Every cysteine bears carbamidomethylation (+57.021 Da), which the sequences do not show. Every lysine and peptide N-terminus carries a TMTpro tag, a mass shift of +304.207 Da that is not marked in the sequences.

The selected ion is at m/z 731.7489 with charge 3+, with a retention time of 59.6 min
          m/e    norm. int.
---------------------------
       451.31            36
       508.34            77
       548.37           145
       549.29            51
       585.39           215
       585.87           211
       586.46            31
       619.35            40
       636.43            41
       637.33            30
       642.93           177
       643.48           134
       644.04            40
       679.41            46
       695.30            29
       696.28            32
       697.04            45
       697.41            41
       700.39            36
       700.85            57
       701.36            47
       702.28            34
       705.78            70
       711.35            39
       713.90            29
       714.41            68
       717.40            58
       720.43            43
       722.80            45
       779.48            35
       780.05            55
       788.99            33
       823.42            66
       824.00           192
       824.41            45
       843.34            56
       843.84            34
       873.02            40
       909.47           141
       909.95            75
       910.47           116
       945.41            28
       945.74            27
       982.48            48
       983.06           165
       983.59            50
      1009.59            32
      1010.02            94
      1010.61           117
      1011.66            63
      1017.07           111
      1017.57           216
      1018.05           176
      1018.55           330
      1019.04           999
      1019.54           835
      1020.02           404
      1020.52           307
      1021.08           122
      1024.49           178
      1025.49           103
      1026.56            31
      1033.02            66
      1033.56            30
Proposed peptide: AGDFVDDKTQGK, probability 0.90
Calculated mass: 2192.2259 Da
Matched intensity: 18%
Bonds covered: 8 of 11
What each peak is:
ion	m/z
y1	451.31
y2	508.34
b3	548.37
b3 isotope	549.29
y5^2	585.39
y3-17	619.35
y3	636.43
y6^2	642.93
b4	695.30
y7^2	700.39
b9^2	779.48
b6 or y11^2	909.47
b7	1024.49
b7 isotope	1025.49

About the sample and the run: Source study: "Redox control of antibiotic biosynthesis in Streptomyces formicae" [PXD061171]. The sample was taken from Streptomyces formicae. Conditions of this sample: material: whole-cell biomass; medium: SFM agar; time: 5 days growth. Cleaved with trypsin. Mass spectrometer: Orbitrap Eclipse. Fragmentation method: CID. MS2 resolution: low (0.5 m/z tolerance).